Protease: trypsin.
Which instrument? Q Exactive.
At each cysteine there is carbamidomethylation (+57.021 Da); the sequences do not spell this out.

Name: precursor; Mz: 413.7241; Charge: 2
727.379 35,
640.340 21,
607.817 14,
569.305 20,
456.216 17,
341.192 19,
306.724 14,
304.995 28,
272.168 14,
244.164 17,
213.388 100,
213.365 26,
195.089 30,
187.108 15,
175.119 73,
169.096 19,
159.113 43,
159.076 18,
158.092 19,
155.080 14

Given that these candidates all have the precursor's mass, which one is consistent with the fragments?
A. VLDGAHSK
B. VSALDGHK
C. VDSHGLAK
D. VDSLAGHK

B (VSALDGHK). b and y ions matched: 1 for A, 6 for B, 1 for C and 2 for D.

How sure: 99%
Peak identities: [(159.113, "a2"), (727.379, "y7"), (640.340, "y6"), (569.305, "y5"), (341.192, "y3"), (169.096, "b2-H2O"), (456.216, "y4"), (187.108, "b2")]